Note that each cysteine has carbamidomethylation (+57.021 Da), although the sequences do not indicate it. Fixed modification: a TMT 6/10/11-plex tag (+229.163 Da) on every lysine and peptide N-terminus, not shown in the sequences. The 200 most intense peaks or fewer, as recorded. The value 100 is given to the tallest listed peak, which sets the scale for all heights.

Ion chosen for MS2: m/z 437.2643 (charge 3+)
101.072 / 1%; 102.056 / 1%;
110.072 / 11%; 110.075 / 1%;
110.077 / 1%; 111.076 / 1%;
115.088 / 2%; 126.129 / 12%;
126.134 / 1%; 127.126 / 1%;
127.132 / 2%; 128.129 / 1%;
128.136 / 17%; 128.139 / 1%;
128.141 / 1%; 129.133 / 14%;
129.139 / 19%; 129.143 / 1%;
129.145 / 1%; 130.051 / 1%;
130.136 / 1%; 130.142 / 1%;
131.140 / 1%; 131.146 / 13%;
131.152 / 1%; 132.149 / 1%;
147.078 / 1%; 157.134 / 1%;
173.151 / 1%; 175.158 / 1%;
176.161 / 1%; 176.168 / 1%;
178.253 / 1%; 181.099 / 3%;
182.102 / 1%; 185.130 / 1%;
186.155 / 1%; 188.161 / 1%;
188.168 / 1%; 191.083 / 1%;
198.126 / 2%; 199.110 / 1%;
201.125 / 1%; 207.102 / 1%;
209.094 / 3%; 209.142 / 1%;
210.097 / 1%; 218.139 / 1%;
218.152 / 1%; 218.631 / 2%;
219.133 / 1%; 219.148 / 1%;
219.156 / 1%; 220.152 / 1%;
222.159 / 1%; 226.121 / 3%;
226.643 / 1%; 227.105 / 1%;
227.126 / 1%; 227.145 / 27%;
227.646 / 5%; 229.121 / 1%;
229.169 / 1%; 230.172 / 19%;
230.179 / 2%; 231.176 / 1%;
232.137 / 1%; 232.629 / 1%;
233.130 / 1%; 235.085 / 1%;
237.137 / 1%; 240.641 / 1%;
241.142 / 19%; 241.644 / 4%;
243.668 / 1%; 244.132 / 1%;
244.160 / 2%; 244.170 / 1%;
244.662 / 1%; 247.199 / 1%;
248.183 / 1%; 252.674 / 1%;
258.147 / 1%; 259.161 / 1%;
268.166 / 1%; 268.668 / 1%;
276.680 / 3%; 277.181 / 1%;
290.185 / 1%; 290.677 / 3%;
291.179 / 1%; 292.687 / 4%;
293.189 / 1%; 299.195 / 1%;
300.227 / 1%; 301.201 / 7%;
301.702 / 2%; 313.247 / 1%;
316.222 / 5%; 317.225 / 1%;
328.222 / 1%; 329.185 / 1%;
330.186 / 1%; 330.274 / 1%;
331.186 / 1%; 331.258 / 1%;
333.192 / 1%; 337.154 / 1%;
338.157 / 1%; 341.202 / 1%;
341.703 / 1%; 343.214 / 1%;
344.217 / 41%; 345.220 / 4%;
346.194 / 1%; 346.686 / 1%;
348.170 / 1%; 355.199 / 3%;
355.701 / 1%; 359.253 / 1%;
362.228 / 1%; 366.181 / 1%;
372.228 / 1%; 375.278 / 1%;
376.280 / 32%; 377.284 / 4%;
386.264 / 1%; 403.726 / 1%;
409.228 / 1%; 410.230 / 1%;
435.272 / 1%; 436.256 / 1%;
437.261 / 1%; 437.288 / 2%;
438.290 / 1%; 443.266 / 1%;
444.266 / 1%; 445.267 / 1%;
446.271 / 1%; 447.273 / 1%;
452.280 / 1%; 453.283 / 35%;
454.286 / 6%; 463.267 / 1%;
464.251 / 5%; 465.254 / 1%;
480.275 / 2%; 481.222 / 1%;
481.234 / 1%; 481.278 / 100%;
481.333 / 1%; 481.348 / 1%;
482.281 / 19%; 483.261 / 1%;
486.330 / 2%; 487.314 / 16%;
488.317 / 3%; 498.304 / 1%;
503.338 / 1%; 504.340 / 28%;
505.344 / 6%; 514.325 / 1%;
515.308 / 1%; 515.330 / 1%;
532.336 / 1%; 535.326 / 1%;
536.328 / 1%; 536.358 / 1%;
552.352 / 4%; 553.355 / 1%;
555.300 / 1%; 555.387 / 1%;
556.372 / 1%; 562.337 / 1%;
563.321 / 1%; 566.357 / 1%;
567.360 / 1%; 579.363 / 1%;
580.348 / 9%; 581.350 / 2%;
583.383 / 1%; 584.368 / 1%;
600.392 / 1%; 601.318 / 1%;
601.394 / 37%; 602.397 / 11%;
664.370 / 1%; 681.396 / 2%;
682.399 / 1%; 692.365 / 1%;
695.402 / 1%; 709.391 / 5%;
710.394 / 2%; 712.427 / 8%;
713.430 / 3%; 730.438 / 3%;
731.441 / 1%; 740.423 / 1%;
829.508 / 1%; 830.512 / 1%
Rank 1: NHVEPQK (confident, 99%)
Molecular formula: C52[13C]8H98N14[15N]2O16; Calculated mass: 1308.7556 Da; Mass error: +11.8 ppm; Share of listed intensity explained: 87%; Residues the ladder does not order: none
Peak labels: y1 = 376.280, y2 = 504.340, y2^2+ = 252.674, y3 = 601.394, y3^2+ = 301.201, y4 = 730.438, y5 = 829.508, b1 = 344.217, b2 = 481.278, b2^2+ = 241.142, b3 = 580.348, b3^2+ = 290.677, b4 = 709.391, b4^2+ = 355.199, b5^2+ = 403.726, y1-NH3 = 359.253, y2-H2O = 486.330, y2-NH3 = 487.314, y2-NH3^2+ = 244.160, y3-H2O = 583.383, y3-NH3 = 584.368, y3-NH3^2+ = 292.687, y4-H2O = 712.427, b2-H2O = 463.267, b2-NH3 = 464.251, b2-H2O^2+ = 232.137, b2-NH3^2+ = 232.629, b3-H2O = 562.337, b3-NH3 = 563.321, b4-NH3 = 692.365, b4-H2O^2+ = 346.194, b4-NH3^2+ = 346.686, a1 = 316.222, a2 = 453.283, a3 = 552.352, a4 = 681.396, prec^3+ = 437.261, internal PQ-CO = 198.126, internal EP-CO = 199.110, internal VE-CO = 201.125, internal EP-H2O = 209.094, internal HV-CO = 209.142, internal PQ = 226.121, internal EP = 227.105, internal VE = 229.121, internal HV = 237.137, internal HVE-H2O = 348.170, internal HVE = 366.181, Imm-Q = 101.072, Imm-E = 102.056, Imm-H = 110.072, tag ion = 230.172, tag reporter = 126.129, tag reporter = 126.134, tag reporter = 127.126, tag reporter = 127.132, tag reporter = 128.129, tag reporter = 128.136, tag reporter = 128.139, tag reporter = 128.141, tag reporter = 129.133, tag reporter = 129.139, tag reporter = 129.143, tag reporter = 129.145, tag reporter = 130.136, tag reporter = 130.142, tag reporter = 131.140, tag reporter = 131.146, tag reporter = 131.152, Imm-H 13C = 111.076, tag reporter 13C = 132.149, internal EP-H2O 13C = 210.097, internal PQ 13C = 227.126, tag ion 13C = 231.176, b2-NH3^2+ 13C = 233.130, b2^2+ 13C = 241.644, y2-NH3^2+ 13C = 244.662, b3^2+ 13C = 291.179, y3-NH3^2+ 13C = 293.189, y3^2+ 13C = 301.702, a1 13C = 317.225, b1 13C = 345.220, b4^2+ 13C = 355.701, y1 13C = 377.284, a2 13C = 454.286, b2-NH3 13C = 465.254, b2 13C = 482.281, y2-NH3 13C = 488.317, y2 13C = 505.344, a3 13C = 553.355, b3 13C = 581.350, y3 13C = 602.397, a4 13C = 682.399, b4 13C = 710.394, y4-H2O 13C = 713.430, y4 13C = 731.441, y5 13C = 830.512

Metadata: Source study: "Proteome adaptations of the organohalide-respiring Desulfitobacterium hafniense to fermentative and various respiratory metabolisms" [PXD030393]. The sample derives from Desulfitobacterium hafniense DCB-2. Conditions of this sample: strain: DCB-2; material: cells; extract: OFF-Gel peptide fraction; fraction: 09. The digesting enzyme was trypsin. Acquisition: HCD on Orbitrap Fusion Lumos.